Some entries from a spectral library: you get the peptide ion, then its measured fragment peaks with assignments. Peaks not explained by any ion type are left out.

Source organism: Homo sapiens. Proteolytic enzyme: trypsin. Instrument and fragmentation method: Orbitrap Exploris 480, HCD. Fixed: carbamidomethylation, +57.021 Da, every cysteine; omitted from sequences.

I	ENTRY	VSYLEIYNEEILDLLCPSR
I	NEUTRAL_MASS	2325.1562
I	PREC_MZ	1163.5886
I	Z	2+
|m/z|Height (%)|ion|
|:---|:---|:---|
|136.076|100|Y immonium|
|332.161|59|b3-H2O|
|359.204|76|y3|
|519.235|70|y4|
|592.300|30|b5|
|614.316|61|y5-H2O|
|745.404|74|y6|
|860.429|48|y7|
|973.516|50|y8|
|1086.598|29|y9|
|1087.600|39|y9 isotope|
|1215.644|38|y10|
|1216.648|51|y10 isotope|
|1344.679|36|y11|
|1458.728|64|y12|
|1459.728|97|y12 isotope|
|1621.788|82|y13|
Probability: 99%

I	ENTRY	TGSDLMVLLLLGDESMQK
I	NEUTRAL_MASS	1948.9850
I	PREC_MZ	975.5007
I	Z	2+
|m/z|Height (%)|ion|
|:---|:---|:---|
|129.102|62|y1-H2O|
|147.113|38|y1|
|159.077|27|b2|
|286.140|87|int. LGD|
|361.135|27|b4|
|474.219|26|b5|
|605.259|26|b6|
|704.328|35|b7|
|794.336|100|y7|
|817.410|32|b8|
|907.418|77|y8|
|1020.503|76|y9|
|1133.589|69|y10|
|1246.675|78|y11|
|1345.748|38|y12|
Probability: 99%